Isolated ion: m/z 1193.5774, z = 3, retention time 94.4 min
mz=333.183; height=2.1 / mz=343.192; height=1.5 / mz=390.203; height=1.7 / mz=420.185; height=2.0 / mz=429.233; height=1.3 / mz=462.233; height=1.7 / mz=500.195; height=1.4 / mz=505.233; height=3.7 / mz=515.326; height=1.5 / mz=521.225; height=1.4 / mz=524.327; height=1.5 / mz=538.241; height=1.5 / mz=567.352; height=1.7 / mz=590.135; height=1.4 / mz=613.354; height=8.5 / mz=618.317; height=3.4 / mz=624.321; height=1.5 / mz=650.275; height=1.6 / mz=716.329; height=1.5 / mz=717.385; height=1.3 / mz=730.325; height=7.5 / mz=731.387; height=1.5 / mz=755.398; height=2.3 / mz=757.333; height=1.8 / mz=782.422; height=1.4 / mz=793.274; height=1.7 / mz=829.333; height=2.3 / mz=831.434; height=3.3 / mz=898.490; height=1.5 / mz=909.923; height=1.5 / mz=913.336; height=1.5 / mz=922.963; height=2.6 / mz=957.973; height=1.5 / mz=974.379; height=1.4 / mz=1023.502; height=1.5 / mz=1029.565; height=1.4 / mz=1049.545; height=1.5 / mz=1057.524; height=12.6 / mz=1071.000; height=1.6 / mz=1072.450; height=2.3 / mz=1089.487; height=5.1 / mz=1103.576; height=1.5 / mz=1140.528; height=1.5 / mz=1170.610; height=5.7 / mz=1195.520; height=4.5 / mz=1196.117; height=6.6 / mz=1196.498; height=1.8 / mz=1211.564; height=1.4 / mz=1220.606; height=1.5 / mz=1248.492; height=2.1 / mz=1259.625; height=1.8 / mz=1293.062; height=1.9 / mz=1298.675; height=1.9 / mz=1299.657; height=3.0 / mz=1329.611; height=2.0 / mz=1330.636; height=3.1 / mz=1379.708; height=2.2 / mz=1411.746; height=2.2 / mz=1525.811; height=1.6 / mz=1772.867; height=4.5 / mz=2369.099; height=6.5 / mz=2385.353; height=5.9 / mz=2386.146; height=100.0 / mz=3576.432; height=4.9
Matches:
* TYNWLLC(+57.02)PKGEALTEEM(+15.99)NIQLPENVIDGSAR as its M+1 isotope | leaning
* TYNWLLC(+57.02)PKGEALTEEM(+15.99)DIQLPENVIDGSAR | doubtful
Ions assigned for the first candidate: y3 at 333.183 | y4 at 390.203 | y5 at 505.233 | y6 at 618.317 | y7 at 717.385 | y8 at 831.434 | y10 at 1057.524 | b19++ at 1140.528 | y11 at 1170.610 | y12 at 1298.675 | y13 at 1411.746 | y14 at 1525.811

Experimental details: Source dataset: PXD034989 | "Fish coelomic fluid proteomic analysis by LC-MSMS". The proteins underwent trypsin digestion. Instrument: timsTOF Pro.